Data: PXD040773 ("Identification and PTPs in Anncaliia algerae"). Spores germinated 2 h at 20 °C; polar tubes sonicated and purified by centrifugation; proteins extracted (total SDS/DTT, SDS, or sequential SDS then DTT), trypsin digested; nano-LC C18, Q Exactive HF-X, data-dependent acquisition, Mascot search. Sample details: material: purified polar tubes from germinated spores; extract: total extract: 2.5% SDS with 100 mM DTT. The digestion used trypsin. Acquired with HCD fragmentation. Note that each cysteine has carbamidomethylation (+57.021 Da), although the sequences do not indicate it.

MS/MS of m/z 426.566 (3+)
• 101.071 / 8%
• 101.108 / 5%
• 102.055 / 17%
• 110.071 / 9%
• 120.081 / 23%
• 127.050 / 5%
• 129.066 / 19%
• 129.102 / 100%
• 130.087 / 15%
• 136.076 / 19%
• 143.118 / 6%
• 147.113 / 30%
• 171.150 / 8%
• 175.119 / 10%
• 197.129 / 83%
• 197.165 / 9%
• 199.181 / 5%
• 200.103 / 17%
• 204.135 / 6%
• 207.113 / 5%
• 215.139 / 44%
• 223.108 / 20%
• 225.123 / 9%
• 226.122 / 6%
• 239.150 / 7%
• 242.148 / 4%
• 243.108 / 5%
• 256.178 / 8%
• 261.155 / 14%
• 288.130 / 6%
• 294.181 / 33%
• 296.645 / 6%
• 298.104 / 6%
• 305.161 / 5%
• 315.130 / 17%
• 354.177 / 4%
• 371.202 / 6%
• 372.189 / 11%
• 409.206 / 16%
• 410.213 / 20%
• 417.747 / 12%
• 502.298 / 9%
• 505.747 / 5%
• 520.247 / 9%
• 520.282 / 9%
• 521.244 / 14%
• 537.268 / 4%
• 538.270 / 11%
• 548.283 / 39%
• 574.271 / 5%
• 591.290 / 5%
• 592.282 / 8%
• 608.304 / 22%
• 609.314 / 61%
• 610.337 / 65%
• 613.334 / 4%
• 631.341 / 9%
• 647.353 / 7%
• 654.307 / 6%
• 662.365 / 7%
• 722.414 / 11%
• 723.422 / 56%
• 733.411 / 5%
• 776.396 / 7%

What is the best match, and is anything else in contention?
VRYEVEIQNK, almost certain, 99%

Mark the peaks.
[(101.07, "immonium Q"), (101.11, "immonium K"), (102.06, "immonium E"), (120.08, "b2-NH3++"), (129.10, "y1-H2O"), (130.09, "y1-NH3"), (136.08, "immonium Y"), (147.11, "y1"), (239.15, "b2-NH3"), (256.18, "b2"), (261.16, "y2"), (371.20, "y3-H2O"), (372.19, "y3-NH3"), (502.30, "y4"), (548.28, "b4"), (613.33, "y5-H2O"), (631.34, "y5"), (647.35, "b5"), (776.40, "b6")]

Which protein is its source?
methionine--tRNA ligase (H312_02801, A0A059EXZ3), residues 402 to 411.

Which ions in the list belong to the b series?
b2, b4, b5 and b6.

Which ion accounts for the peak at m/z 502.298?
The peak at m/z 502.298 is assigned to y4, which represents the last 4 residues (IQNK), charge 1+.